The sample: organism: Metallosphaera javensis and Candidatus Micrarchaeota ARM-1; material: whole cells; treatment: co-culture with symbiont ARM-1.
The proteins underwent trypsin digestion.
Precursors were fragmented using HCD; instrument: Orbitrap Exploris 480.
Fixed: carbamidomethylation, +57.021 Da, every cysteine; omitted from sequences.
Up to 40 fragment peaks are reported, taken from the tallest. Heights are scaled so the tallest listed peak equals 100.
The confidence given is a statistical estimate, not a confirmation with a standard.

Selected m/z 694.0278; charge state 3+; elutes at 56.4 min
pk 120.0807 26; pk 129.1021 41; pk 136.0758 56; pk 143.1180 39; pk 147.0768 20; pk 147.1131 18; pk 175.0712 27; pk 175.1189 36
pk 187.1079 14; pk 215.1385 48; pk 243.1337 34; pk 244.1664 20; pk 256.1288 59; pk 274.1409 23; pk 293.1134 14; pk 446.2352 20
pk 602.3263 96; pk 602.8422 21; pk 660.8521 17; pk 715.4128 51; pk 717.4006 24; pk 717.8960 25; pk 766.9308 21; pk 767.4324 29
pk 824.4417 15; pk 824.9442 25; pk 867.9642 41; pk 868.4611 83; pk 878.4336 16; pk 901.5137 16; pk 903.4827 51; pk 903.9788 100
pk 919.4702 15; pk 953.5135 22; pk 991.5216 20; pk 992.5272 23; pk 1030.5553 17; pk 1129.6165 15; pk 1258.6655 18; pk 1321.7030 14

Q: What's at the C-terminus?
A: Arginine, R.

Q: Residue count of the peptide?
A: The peptide is 19 residues long.

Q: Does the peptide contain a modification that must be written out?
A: No, nothing to report.

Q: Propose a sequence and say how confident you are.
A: {"IETNNLHEVESVLGVEAAR": "99%"}

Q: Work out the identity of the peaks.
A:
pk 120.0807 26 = none; pk 129.1021 41 = none; pk 136.0758 56 = none; pk 143.1180 39 = none; pk 147.0768 20 = none; pk 147.1131 18 = none; pk 175.0712 27 = none; pk 175.1189 36 = y1
pk 187.1079 14 = none; pk 215.1385 48 = a2; pk 243.1337 34 = b2; pk 244.1664 20 = none; pk 256.1288 59 = none; pk 274.1409 23 = none; pk 293.1134 14 = none; pk 446.2352 20 = y4
pk 602.3263 96 = y6; pk 602.8422 21 = none; pk 660.8521 17 = none; pk 715.4128 51 = y7; pk 717.4006 24 = none; pk 717.8960 25 = none; pk 766.9308 21 = none; pk 767.4324 29 = none
pk 824.4417 15 = none; pk 824.9442 25 = none; pk 867.9642 41 = none; pk 868.4611 83 = none; pk 878.4336 16 = none; pk 901.5137 16 = y9; pk 903.4827 51 = none; pk 903.9788 100 = none
pk 919.4702 15 = y17++; pk 953.5135 22 = none; pk 991.5216 20 = none; pk 992.5272 23 = none; pk 1030.5553 17 = y10; pk 1129.6165 15 = y11; pk 1258.6655 18 = y12; pk 1321.7030 14 = none

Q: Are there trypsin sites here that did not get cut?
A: Missed sites: 0.

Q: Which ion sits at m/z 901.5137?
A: Peak at m/z 901.5137, assigned y9: the last 9 residues (SVLGVEAAR), charge 1+.

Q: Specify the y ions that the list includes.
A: y1, y4, y6, y7, y9, y10, y11, y12 and y17.